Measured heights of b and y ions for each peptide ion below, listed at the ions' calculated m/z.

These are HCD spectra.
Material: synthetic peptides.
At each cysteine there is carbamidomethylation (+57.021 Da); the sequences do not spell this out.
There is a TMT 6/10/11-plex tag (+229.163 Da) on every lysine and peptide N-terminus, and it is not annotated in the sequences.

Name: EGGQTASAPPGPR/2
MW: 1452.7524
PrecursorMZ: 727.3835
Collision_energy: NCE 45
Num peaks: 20
175.12 260 y1
272.17 233 y2
329.19 96 y3
359.21 561 b1
416.23 260 b2
426.25 274 y4
473.26 329 b3
523.30 999 y5
594.34 246 y6
601.31 753 b4
681.37 150 y7
702.36 630 b5
752.40 233 y8
773.40 588 b6
853.45 164 y9
860.43 698 b7
931.47 246 b8
981.51 41 y10
1038.53 68 y11
1095.55 329 y12

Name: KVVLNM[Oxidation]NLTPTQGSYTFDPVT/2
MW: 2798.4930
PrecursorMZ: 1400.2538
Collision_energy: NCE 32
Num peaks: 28
219.13 50 y2
316.19 799 y3
431.21 270 y4
578.28 40 y5
587.43 310 b1
679.33 40 y6
686.50 290 b2
785.56 509 b3
842.39 40 y7
843.50 90 b11^2
898.65 410 b4
907.53 200 b12^2
936.04 110 b13^2
986.45 40 y9
1012.69 310 b5
1061.09 130 b15^2
1111.62 200 b16^2
1159.73 180 b6
1185.15 70 b17^2
1242.66 539 b18^2
1273.77 210 b7
1291.19 70 b19^2
1312.61 220 y12
1340.72 60 b20^2
1386.85 470 b8
1413.65 40 y13
1487.90 999 b9
1686.00 60 b11

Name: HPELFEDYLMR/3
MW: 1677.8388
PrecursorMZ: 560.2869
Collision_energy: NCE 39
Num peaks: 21
175.12 170 y1
184.12 30 b1^2
232.64 30 b2^2
297.17 589 b3^2
306.16 80 y2
353.71 170 b4^2
367.23 999 b1
419.24 100 y3
427.24 10 b5^2
464.28 20 b2
549.28 20 b7^2
582.31 360 y4
593.32 400 b3
697.33 250 y5
706.41 130 b4
826.38 240 y6
853.48 20 b5
973.44 200 y7
1086.53 90 y8
1097.55 10 b7
1215.57 30 y9

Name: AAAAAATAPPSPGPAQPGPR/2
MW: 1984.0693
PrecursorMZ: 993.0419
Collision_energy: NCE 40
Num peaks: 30
175.12 40 y1
272.17 40 y2
301.21 480 b1
329.19 20 y3
372.24 599 b2
426.25 310 y4
443.28 719 b3
514.32 819 b4
554.30 50 y5
579.31 70 y12^2
585.36 729 b5
625.34 20 y6
656.39 539 b6
722.39 80 y7
757.44 430 b7
779.42 40 y8
828.48 190 b8
876.47 270 y9
925.53 10 b9
963.50 80 y10
1060.55 230 y11
1157.61 999 y12
1228.64 250 y13
1329.69 240 y14
1400.73 220 y15
1471.77 200 y16
1542.80 170 y17
1613.84 100 y18
1684.88 90 y19
1810.96 20 b19

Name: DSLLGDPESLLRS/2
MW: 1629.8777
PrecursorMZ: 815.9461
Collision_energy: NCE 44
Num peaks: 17
262.15 130 y2
345.20 889 b1
375.24 70 y3
432.23 819 b2
488.32 230 y4
545.31 619 b3
575.35 340 y5
658.40 260 b4
704.39 20 y6
715.42 390 b5
801.45 999 y7
830.45 779 b6
973.49 20 y9
1056.54 30 b8
1143.57 10 b9
1199.66 20 y11
1286.70 30 y12

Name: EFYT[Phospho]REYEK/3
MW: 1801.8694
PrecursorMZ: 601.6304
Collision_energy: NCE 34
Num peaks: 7
359.21 270 b1
376.28 999 y1
477.27 310 y5^2
505.32 460 y2
506.28 230 b2
668.38 470 y3
797.42 400 y4

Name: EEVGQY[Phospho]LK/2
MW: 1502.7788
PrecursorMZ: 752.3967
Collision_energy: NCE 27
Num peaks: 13
359.21 490 b1
376.28 689 y1
488.26 739 b2
489.36 120 y2
587.32 999 b3
644.35 190 b4
732.39 180 y3
772.40 170 b5
917.47 909 y5
1015.43 120 b6
1016.54 390 y6
1128.52 310 b7
1145.58 180 y7